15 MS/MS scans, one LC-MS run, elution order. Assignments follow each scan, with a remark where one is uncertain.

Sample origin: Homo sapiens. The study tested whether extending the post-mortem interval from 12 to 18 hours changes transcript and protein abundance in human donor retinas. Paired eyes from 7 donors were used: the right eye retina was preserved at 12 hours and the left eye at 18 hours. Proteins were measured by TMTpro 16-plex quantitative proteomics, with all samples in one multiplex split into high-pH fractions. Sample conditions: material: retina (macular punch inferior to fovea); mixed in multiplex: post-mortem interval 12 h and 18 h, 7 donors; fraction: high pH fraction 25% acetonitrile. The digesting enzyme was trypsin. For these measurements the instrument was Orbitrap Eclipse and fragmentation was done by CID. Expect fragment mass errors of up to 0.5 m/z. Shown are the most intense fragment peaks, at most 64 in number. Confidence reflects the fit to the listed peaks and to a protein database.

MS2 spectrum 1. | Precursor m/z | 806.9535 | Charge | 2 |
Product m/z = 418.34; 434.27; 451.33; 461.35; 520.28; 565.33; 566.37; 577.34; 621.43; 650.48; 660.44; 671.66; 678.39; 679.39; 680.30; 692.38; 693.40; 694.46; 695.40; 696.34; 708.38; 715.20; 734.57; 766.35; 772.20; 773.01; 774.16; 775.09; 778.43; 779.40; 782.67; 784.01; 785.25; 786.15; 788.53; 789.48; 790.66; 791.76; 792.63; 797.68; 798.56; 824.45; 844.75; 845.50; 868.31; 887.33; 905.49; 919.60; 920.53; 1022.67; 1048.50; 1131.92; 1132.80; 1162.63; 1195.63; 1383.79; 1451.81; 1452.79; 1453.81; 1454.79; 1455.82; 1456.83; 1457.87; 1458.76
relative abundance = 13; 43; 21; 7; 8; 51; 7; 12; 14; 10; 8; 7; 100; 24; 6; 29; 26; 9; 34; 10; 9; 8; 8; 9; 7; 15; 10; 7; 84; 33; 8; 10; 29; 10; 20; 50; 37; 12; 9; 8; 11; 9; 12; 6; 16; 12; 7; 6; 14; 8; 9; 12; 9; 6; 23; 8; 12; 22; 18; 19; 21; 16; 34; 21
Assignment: (tmtpro)-INQEMQNK(tmtpro)
Certainty: 99%
Chemical formula: C56[13C]14H119N15[15N]4O21S
Error: +1.5 ppm
Backbone bonds with an ion: 6 of 7
Species: Homo sapiens
Marked peaks: y2 (565.33) | b4 (789.48) | y1-NH3 (434.27) | y3 (693.40) | y7 (1195.63) | y1 (451.33) | b5 (920.53) | b1 (418.34) | b6 (1048.50) | y4 (824.45) | y3 13C (694.46) | b3 (660.44) | y2 13C (566.37) | b7 (1162.63)

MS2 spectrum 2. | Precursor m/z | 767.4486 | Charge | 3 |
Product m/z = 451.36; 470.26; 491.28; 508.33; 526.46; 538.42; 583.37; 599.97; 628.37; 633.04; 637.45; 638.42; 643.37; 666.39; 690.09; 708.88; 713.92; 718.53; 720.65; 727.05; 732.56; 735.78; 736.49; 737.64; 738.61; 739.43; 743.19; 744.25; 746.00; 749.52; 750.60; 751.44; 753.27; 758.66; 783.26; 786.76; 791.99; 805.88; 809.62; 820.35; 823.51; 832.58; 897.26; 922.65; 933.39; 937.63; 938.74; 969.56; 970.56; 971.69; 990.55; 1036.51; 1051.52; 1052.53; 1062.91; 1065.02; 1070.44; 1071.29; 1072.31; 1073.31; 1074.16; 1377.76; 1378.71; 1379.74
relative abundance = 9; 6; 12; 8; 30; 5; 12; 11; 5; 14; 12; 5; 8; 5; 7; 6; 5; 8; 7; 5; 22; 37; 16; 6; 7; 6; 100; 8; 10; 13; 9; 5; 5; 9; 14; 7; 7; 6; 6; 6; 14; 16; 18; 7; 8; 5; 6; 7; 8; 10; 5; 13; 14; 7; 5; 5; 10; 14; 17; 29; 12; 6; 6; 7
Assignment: (tmtpro)-K(tmtpro)EDIAVNGEVEGK(tmtpro)
Certainty: 99%
Chemical formula: C82[13C]21H173N19[15N]6O32
Error: +1.5 ppm
Backbone bonds with an ion: 7 of 12
Species: Homo sapiens
Marked peaks: b11^2 (897.26) | y4 (736.49) | b10^2 (832.58) | b6^2 (633.04) | b10-H2O^2 (823.51) | b9^2 (783.26) | y7 (1036.51) | y3 (637.45) | b5^2 (583.37) | b3^2 or y2-NH3 (491.28) | y1 (451.36) | y2 (508.33) | b7^2 (690.09) | y6 (922.65) | b7 (1378.71) | y3 13C (638.42)

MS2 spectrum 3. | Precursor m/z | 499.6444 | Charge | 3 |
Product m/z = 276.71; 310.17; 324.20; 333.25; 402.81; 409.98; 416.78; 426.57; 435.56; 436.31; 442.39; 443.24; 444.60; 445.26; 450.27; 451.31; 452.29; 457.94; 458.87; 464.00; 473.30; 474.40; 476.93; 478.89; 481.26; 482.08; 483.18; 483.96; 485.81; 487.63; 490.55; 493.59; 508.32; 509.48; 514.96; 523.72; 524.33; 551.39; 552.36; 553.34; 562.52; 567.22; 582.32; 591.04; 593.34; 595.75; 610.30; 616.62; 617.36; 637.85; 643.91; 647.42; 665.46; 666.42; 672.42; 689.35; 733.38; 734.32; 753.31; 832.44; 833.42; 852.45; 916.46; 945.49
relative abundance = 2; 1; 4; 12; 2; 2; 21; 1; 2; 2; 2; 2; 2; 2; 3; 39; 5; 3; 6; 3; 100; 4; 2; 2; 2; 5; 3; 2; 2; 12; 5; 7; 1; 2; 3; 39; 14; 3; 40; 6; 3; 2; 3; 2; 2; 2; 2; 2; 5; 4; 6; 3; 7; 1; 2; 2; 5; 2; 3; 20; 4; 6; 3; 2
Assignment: (tmtpro)-ELEGVITK(tmtpro)
Certainty: 60%
Marked peaks: b6^2 (473.30) | y2 (552.36) | b7^2 (523.72) | y1 (451.31) | b5^2 (416.78) | b5 (832.44) | y3^2 (333.25) | y3 (665.46) | y2 13C (553.34) | y1 13C (452.29) | b4 (733.38) | b5 13C (833.42) | y3-H2O (647.42) | b4 13C (734.32) | y3 13C (666.42)

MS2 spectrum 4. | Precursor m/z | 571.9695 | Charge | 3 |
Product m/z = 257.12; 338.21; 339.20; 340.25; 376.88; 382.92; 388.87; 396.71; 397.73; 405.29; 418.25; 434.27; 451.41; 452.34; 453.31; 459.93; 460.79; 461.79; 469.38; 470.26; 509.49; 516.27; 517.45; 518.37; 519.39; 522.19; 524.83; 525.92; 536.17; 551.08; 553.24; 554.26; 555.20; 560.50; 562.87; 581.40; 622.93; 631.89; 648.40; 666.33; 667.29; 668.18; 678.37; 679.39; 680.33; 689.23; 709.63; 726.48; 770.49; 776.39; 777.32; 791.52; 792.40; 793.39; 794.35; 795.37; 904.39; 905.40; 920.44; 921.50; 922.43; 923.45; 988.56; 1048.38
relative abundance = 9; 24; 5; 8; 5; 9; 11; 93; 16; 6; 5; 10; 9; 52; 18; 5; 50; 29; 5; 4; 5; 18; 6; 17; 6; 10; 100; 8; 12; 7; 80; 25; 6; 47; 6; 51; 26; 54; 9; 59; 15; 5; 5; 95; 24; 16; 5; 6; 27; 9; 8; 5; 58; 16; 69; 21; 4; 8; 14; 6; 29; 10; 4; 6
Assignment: (tmtpro)-EMNIQQLTNYR
Certainty: 99%
Chemical formula: C67[13C]7H121N19[15N]2O23S
Error: +1.5 ppm
Backbone bonds with an ion: 9 of 10
Species: Homo sapiens
Marked peaks: b6^2 (524.83) | b3 (679.39) | b4^2 (396.71) | y4 (553.24) | y6 (794.35) | y5 (666.33) | b4 (792.40) | b8^2 (631.89) | y3 (452.34) | b7^2 (581.40) | b5^2 (460.79) | y7 (922.43) | b10^2 (770.49) | b8-H2O^2 (622.93) | y4 13C (554.26) | b3 13C (680.33) | y2 (338.21) | y6 13C (795.37) | y3 13C (453.31) | y8^2 (518.37) | b9^2 (689.23) | b4 13C (793.39) | y5 13C (667.29) | b5 (920.44) | y4-NH3 (536.17) | y6-H2O^2 (388.87) | y7 13C (923.45) | b1 (434.27) | y6-H2O (776.39) | y7-NH3 (905.40) | b3^2 (340.25) | b5 13C (921.50) | b6 (1048.38) | y7-H2O (904.39)

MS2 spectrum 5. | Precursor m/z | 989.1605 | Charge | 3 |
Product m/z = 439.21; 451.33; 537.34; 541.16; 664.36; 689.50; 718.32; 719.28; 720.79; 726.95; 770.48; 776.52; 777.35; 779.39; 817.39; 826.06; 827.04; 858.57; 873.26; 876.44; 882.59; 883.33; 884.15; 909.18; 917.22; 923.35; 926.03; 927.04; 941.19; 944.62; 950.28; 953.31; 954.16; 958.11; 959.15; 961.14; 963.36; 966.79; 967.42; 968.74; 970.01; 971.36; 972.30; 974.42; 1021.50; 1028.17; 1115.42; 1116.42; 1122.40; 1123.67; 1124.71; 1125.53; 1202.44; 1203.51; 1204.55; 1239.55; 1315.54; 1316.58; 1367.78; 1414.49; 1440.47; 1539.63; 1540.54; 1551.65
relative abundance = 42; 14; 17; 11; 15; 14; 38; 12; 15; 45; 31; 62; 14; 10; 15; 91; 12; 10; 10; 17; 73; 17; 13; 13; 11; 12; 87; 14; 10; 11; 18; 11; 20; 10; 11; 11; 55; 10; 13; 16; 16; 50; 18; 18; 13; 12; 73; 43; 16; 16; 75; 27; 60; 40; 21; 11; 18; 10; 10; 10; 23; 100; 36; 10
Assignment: (tmtpro)-AVC(cam)SGEITDSAGVVLSPNWPEPYGR
Certainty: 90%
Chemical formula: C124[13C]7H202N32[15N]2O42S
Error: -0.5 ppm
Backbone bonds with an ion: 10 of 24
Species: Homo sapiens
Marked peaks: b14^2 (826.06) | b16^2 (926.03) | b19^2 (1124.71) | y9 (1115.42) | b15^2 (882.59) | b13^2 (776.52) | y10 (1202.44) | b12^2 (726.95) | y9 13C (1116.42) | y10 13C (1203.51) | y6 (718.32) | b17^2 (974.42) | y11 (1315.54) | b8 or y21^2 (1122.40) | b7 (1021.50) | y6 13C (719.28) | y12 (1414.49) | b13 (1551.65) | b23^2 (1367.78) | y11 13C (1316.58) | b5 (779.39)

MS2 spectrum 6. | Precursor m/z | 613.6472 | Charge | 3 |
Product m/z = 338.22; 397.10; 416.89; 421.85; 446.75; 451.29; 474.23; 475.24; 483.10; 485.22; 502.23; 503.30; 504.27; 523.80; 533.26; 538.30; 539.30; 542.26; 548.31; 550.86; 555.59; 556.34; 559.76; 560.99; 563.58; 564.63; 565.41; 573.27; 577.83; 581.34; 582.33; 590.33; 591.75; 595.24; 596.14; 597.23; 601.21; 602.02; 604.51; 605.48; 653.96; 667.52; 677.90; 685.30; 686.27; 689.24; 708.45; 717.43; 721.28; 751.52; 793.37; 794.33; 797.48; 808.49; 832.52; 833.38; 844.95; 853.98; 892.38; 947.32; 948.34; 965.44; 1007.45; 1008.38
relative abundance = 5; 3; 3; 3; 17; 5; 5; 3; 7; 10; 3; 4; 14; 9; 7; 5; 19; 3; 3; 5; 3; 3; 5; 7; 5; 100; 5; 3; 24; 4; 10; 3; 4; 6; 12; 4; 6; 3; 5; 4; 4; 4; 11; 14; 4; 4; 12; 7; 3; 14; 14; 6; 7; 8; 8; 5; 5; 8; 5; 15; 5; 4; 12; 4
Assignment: (tmtpro)-VEPYVDFAEFYR
Certainty: 99%
Chemical formula: C82[13C]7H124N16[15N]2O24
Error: -0.7 ppm
Backbone bonds with an ion: 7 of 11
Species: Homo sapiens
Marked peaks: b7^2 (577.83) | b5^2 (446.75) | y7 (947.32) | b4 (793.37) | y5 (685.30) | b6^2 (504.27) | b10^2 (751.52) | b6 (1007.45) | y4-H2O or y9-H2O^2 (596.14) | b9^2 (677.90) | y3 (485.22) | y8^2 (523.80) | b2 (533.26) | b4 13C (794.33) | y7 13C (948.34) | y2 (338.22) | y7^2 (474.23) | b5 (892.38) | y5 13C (686.27) | b6 13C (1008.38)

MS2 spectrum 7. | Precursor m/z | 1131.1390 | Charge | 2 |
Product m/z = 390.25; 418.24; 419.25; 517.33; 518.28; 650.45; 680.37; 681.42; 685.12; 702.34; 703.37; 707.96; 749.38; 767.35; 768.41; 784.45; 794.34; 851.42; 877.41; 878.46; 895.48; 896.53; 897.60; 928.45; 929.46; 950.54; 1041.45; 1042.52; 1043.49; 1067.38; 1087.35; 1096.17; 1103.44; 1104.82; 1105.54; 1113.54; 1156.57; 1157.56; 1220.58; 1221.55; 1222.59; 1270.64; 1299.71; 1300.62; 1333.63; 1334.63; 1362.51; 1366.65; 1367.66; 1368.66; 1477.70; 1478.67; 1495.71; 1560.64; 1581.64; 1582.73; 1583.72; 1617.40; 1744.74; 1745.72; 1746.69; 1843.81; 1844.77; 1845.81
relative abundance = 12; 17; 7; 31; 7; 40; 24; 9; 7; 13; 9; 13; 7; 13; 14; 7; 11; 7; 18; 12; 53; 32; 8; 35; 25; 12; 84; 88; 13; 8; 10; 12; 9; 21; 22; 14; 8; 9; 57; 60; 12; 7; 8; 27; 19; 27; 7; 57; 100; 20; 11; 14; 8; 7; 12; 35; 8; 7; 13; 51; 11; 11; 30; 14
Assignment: (tmtpro)-LVYSQPLDLPESVEVIR
Certainty: 99%
Chemical formula: C97[13C]7H170N22[15N]2O31
Error: -0.2 ppm
Backbone bonds with an ion: 10 of 16
Species: Homo sapiens
Marked peaks: y9 (1041.45) | b8 (1220.58) | y12 (1366.65) | b5 (895.48) | b13 (1745.72) | y8 (928.45) | b5 13C (896.53) | b2 (517.33) | y8 13C (929.46) | b3 (680.37) | b7 (1105.54) | b9 (1333.63) | b5-H2O (877.41) | b1 (418.24) | y15 (1744.74) | y6 (702.34) | b4 (767.35) | a1 (390.25) | y14 (1581.64) | y13-NH3 (1477.70) | y16 (1843.81) | b13 13C (1746.69) | b3 13C (681.42) | y10 (1156.57) | b2 13C (518.28) | b4-H2O (749.38) | b1 13C (419.25)

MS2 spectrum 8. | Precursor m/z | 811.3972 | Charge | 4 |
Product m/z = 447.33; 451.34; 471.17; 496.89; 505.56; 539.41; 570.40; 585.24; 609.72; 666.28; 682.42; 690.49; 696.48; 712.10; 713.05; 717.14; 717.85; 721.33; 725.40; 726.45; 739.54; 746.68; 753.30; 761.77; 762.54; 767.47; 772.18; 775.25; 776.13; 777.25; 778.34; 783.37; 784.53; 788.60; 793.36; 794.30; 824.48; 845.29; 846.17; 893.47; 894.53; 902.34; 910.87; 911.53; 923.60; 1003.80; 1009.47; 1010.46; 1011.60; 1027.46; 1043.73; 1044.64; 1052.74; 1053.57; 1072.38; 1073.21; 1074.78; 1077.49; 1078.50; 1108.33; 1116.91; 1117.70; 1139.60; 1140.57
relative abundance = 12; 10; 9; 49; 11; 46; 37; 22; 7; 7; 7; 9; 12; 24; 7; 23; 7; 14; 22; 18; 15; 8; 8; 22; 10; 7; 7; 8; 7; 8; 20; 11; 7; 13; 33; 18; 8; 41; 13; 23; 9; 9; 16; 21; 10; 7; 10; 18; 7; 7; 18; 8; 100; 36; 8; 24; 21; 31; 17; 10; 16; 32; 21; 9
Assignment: (tmtpro)-YLGDASVEPDPLQMPTFPPDYGFPER
Certainty: 90%
Chemical formula: C143[13C]7H217N31[15N]2O45S
Error: -0.2 ppm
Backbone bonds with an ion: 8 of 25
Species: Homo sapiens
Marked peaks: y18^2 (1052.74) | y9^2 (539.41) | b13^2 (845.29) | b8^2 (570.40) | y9 (1077.49) | y12^2 (712.10) | b6-H2O (893.47) | b17-H2O^2 (1074.78) | b6 (911.53) | b8 (1139.60) | b7 (1010.46) | y9 13C (1078.50) | y19^2 (1116.91) | b14^2 (910.87) | b8 13C (1140.57) | b6-H2O 13C (894.53) | b5 (824.48) | y13^2 (777.25) | b4 (753.30) | b7 13C (1011.60)

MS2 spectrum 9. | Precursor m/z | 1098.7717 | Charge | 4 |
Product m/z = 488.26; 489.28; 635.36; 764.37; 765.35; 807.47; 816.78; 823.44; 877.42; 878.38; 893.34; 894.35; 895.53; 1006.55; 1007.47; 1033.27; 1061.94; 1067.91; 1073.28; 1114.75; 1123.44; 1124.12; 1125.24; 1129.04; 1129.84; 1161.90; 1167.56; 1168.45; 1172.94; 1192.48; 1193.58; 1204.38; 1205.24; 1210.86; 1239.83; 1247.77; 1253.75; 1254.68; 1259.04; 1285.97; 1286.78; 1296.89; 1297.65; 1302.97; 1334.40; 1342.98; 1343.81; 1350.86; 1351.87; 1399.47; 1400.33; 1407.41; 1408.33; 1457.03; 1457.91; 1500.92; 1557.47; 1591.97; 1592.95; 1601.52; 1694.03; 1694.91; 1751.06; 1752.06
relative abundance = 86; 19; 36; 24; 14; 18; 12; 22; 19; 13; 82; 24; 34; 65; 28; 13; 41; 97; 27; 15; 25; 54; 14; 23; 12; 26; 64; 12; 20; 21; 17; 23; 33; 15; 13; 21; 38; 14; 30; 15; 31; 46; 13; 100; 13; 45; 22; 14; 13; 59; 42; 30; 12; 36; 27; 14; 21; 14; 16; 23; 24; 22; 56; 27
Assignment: (tmtpro)-EYLIMGLDGATYDLEGHPQYLLDSNSWIEEM(ox)PSER
Certainty: 90%
Chemical formula: C188[13C]7H292N44[15N]2O65S2
Error: +0.1 ppm
Backbone bonds with an ion: 13 of 34
Marked peaks: y4 (488.26) | y7 (893.34) | y8 (1006.55) | b22^2 (1399.47) | b9 (1296.89) | b21^2 (1342.98) | y5 (635.36) | b23^2 (1457.03) | y8 13C (1007.47) | b27^2 (1694.03) | y7 13C (894.35) | y6 (764.37) | b4 (823.44) | b25^2 (1557.47) | y9 (1192.48) | y4 13C (489.28) | y9 13C (1193.58) | b26-H2O^2 (1591.97) | y6 13C (765.35) | b8 (1239.83)

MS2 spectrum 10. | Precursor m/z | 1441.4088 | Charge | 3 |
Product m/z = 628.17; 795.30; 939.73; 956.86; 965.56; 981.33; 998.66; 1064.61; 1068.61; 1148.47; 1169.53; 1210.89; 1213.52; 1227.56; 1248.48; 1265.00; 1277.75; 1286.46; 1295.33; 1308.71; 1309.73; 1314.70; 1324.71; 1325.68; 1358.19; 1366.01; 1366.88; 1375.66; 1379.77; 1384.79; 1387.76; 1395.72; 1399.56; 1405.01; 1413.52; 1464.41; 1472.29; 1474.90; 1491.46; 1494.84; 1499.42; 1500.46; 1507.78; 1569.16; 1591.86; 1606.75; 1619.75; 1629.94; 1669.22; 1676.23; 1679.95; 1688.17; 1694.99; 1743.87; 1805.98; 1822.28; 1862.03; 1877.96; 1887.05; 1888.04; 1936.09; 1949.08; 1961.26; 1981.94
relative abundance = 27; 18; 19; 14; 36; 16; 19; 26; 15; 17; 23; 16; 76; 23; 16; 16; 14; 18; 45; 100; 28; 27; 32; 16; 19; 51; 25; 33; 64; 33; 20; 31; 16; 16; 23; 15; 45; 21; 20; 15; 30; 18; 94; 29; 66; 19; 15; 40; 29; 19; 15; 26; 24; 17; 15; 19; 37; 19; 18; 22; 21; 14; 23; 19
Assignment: (tmtpro)-NFTQGLVEDAPDGSDASQLLHQAEVAQQEFLEVK(tmtpro)
Certainty: 90%
Chemical formula: C177[13C]14H299N45[15N]4O64
Error: +1.1 ppm
Backbone bonds with an ion: 13 of 33
Species: Homo sapiens
Marked peaks: b9 (1308.71) | y25^2 (1507.78) | b12 (1591.86) | b10 (1379.77) | y22^2 (1366.01) | y24^2 (1472.29) | y27^2 (1629.94) | b6 (965.56) | y8 (1324.71) | y9 (1395.72) | b9 13C (1309.73) | b22^2 (1314.70) | b7 (1064.61) | y12 (1694.99) | y5 (939.73) | b31^2 (1822.28) | b32-H2O^2 (1877.96) | b32^2 (1887.05) | y8 13C (1325.68) | y13-NH3 (1805.98) | b25^2 (1464.41) | y6 (1068.61) | y10 (1494.84)

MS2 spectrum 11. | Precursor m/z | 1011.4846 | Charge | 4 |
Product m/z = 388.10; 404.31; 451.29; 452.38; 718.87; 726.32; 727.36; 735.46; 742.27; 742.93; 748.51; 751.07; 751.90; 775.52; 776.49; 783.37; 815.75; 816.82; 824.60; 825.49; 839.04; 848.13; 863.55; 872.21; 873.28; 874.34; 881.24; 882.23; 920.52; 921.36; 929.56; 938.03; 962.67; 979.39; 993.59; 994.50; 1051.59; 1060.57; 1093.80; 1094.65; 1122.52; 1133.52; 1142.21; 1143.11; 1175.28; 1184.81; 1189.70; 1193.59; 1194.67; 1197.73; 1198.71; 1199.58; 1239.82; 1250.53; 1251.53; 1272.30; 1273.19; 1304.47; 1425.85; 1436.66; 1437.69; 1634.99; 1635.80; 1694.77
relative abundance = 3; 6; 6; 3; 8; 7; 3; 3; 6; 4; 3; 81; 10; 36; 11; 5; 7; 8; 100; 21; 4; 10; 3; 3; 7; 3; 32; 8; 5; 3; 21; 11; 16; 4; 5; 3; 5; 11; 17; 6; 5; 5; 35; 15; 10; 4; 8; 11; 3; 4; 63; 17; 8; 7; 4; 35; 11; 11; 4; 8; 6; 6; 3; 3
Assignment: (tmtpro)-VQTDDGSDAGWEEYFDYIFPEDAANQPNLK(tmtpro)
Certainty: 99%
Chemical formula: C169[13C]14H262N38[15N]4O61
Error: +1.3 ppm
Backbone bonds with an ion: 17 of 29
Species: Homo sapiens
Marked peaks: y12^2 (824.60) | y11^2 (751.07) | b18^2 (1198.71) | y4 (775.52) | b19^2 (1272.30) | b17^2 (1142.21) | y13^2 (881.24) | b14^2 (929.56) | y16^2 (1093.80) | y14^2 (962.67) | b9 (1193.59) | y4 13C (776.49) | b16^2 (1060.57) | y19^2 (1304.47) | y17^2 (1175.28) | b13^2 (848.13) | b11 (1436.66) | b11^2 (718.87) | b18-H2O^2 (1189.70) | y18^2 (1239.82) | b10 (1250.53) | b26^2 (1634.99) | y1 (451.29) | b1 (404.31) | b11 13C (1437.69) | b6 (920.52) | b8 (1122.52) | b16-H2O^2 (1051.59) | b10 13C (1251.53) | y21^2 (1425.85) | b5 (863.55) | b9 13C (1194.67) | b4 (748.51) | b13 (1694.77) | b6 13C (921.36)

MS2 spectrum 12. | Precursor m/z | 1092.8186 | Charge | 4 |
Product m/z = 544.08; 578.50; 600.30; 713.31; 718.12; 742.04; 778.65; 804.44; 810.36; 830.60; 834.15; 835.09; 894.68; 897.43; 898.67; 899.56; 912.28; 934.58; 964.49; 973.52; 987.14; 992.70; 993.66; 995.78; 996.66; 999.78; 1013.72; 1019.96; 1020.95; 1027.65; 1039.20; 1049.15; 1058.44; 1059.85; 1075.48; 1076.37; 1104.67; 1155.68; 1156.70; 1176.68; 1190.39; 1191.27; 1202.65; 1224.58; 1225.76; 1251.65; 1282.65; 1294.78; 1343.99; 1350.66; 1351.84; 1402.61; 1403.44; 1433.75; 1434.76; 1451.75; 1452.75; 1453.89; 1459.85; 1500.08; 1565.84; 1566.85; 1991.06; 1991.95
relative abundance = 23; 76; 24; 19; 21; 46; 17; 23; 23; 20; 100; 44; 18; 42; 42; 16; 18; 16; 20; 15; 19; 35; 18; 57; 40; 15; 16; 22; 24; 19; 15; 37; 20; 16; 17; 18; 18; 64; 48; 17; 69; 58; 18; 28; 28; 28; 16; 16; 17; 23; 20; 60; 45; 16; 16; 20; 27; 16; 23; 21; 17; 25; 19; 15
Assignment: (tmtpro)-EIDLESIFSLNPDLVPDEEIEPSPETPPPPASSAK(tmtpro)
Certainty: 90%
Chemical formula: C183[13C]14H309N39[15N]4O67
Error: +0.2 ppm
Backbone bonds with an ion: 10 of 34
Species: Homo sapiens
Marked peaks: y14^2 (834.15) | y9^2 (578.50) | y20^2 (1190.39) | y9 (1155.68) | y24^2 (1402.61) | b15^2 (995.78) | y9 13C (1156.70) | y12^2 (742.04) | b8 (1251.65) | y17^2 (1019.96) | y8 (1058.44) | b10 (1451.75) | b7 (1104.67) | b11 (1565.84) | b10-H2O (1433.75) | b10-H2O 13C (1434.76) | b6-H2O (973.52)

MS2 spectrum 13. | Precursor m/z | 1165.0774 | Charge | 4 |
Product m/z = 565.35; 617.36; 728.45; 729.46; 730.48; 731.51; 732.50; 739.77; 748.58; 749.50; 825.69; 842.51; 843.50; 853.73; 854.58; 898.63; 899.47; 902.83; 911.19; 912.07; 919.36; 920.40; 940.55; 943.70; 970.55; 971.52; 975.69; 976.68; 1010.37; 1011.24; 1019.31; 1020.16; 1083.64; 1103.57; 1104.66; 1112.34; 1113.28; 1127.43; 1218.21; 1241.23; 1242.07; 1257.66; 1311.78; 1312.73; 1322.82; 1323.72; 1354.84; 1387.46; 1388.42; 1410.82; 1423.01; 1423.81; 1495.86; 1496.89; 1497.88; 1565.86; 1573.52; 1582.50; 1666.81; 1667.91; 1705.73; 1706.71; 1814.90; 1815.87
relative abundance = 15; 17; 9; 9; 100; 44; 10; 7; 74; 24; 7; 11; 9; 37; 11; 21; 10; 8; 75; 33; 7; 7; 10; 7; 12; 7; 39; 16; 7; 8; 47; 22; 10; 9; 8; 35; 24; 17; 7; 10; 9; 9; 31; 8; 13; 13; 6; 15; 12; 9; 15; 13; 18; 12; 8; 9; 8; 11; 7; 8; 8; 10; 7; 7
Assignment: (tmtpro)-QLAIPLYDM(ox)EATFAEYEEWSEDPIPESVIQNYNK(tmtpro)
Certainty: 98%
Chemical formula: C199[13C]14H316N42[15N]4O68S
Error: +1.1 ppm
Backbone bonds with an ion: 21 of 33
Species: Homo sapiens
Marked peaks: b4 (730.48) | y13^2 (911.19) | y10^2 (748.58) | y15^2 (1019.31) | b4 13C (731.51) | y14^2 (975.69) | y12^2 (853.73) | y16^2 (1112.34) | y10 (1495.86) | b3 (617.36) | y20^2 (1387.46) | y21^2 (1423.01) | y2 (565.35) | y19^2 (1322.82) | y5 (970.55) | y10 13C (1496.89) | y4 (842.51) | y24^2 (1582.50) | y18^2 (1241.23) | b6 (940.55) | y6 (1083.64) | y3 (728.45) | b11 (1565.86) | b12 13C (1667.91) | b18^2 (1218.21) | b12 (1666.81) | y5 13C (971.52) | b20^2 (1354.84)

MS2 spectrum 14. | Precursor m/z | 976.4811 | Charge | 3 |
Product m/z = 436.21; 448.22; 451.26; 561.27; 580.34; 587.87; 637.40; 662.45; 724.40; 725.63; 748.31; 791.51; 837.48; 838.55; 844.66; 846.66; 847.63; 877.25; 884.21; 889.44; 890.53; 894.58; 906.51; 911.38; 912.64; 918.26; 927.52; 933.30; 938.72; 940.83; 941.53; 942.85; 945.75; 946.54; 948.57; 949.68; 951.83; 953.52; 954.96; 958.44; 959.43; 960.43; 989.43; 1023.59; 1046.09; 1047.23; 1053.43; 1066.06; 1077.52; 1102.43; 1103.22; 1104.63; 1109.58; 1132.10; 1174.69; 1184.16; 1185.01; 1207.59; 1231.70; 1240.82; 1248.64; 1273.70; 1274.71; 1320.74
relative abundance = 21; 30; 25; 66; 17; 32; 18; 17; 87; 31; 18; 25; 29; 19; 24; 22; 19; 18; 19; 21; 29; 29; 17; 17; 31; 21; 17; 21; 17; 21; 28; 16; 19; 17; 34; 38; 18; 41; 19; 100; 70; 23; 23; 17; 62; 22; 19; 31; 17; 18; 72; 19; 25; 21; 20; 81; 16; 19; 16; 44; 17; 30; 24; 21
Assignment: (tmtpro)-MPEEVVNAVEDWDSQGLYLC(cam)LR
Certainty: 99%
Chemical formula: C122[13C]7H200N30[15N]2O41S2
Error: +1.7 ppm
Backbone bonds with an ion: 14 of 21
Species: Homo sapiens
Marked peaks: y5 (724.40) | b18^2 (1184.16) | y4 (561.27) | b16^2 (1046.09) | b19^2 (1240.82) | b14^2 (953.52) | b9 (1273.70) | y3 (448.22) | b5 (890.53) | y7 (894.58) | y6 (837.48) | b4 (791.51) | y9 (1109.58) | b9 13C (1274.71) | b20^2 (1320.74) | b1 (436.21) | b8 (1174.69) | y10-NH3 (1207.59) | y6 13C (838.55) | b3 (662.45) | b19-H2O^2 (1231.70)

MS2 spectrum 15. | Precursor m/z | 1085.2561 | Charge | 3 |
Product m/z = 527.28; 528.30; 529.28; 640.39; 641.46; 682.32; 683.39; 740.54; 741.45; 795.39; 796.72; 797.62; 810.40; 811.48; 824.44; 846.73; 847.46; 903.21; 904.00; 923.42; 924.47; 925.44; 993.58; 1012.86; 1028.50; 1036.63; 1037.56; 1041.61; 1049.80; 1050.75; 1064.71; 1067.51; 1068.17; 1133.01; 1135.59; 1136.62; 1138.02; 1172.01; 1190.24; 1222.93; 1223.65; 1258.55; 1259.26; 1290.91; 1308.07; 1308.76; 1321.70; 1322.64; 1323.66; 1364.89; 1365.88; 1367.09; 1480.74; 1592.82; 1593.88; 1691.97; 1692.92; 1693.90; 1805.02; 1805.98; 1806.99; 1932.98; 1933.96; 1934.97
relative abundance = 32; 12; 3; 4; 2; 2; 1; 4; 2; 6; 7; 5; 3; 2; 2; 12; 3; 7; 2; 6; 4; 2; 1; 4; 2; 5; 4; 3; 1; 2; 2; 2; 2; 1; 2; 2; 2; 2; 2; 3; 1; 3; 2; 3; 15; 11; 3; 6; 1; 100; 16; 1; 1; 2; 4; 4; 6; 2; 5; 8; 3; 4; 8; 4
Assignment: (tmtpro)-QEYVELGDQLLVLQPGDEIAVIPPISGG
Certainty: 90%
Chemical formula: C141[13C]7H238N32[15N]2O47
Error: +0.3 ppm
Backbone bonds with an ion: 8 of 27
Species: Homo sapiens
Marked peaks: y6 (527.28) | b21^2 (1308.07) | y6 13C (528.30) | b12^2 (846.73) | b13 (1805.02) | y7 (640.39) | b12 (1691.97) | b14 (1932.98) | y9 (810.40) | y14 (1321.70) | b11 (1592.82) | y7 13C (641.46) | b4 (824.44)